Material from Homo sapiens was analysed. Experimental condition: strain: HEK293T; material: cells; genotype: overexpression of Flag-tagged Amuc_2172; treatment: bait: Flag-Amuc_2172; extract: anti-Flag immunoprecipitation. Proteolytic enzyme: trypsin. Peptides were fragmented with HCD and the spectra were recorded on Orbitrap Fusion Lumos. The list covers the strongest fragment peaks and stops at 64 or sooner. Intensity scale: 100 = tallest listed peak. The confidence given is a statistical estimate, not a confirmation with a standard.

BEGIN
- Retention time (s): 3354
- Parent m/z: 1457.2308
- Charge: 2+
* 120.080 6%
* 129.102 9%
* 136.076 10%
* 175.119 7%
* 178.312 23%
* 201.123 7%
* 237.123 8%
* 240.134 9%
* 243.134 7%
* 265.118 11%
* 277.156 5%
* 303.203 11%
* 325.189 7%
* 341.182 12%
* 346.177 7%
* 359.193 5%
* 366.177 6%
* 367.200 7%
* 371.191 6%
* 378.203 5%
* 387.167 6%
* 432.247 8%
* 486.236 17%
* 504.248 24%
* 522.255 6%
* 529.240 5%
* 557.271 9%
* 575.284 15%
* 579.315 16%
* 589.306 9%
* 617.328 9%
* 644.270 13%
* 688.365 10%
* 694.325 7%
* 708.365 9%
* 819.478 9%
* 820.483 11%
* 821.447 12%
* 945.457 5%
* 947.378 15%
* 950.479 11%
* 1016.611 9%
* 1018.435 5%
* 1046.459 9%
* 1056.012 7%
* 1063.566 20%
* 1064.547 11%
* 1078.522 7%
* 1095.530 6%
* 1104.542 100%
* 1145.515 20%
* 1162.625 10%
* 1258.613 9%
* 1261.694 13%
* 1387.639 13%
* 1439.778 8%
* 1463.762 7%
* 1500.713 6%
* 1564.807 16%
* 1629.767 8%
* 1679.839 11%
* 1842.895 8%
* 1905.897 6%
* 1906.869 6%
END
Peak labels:
ion	m/z
Imm-F	120.080
y(1)-18	129.102
Imm-Y	136.076
internal TV	201.123
internal TY-28	237.123
b(3)-18	240.134
internal LE	243.134
internal TY	265.118
internal YI	277.156
y(3)	303.203
b(4)-18	341.182
b(4)	359.193
internal PPGN	366.177
internal TYI	378.203
y(4)	432.247
b(5)-18	504.248
b(5)	522.255
internal PPGNY	529.240
y(5)	579.315
b(6)-18	617.328
internal PPGNYD	644.270
b(7)-18	688.365
y(6)	708.365
y(7)	821.447
y(8)	950.479
y(19)(2+)	1056.012
y(9)	1063.566
y(20)-18(2+)	1095.530
y(20)(2+)	1104.542
y(10)	1162.625
y(11)	1261.694
y(13)	1463.762
y(14)	1564.807
y(15)	1679.839
y(16)	1842.895
Peptide matches: {"GTVTYIAPPGNYDTSDVVLELEFEGVK": "very high"}
Formula: C132H201N29O45 | Error: +4.8 ppm | Backbone bonds with an ion: 17 of 26 | From protein: V-type proton ATPase catalytic subunit A (ATP6V1A, P38606) | Organism: Homo sapiens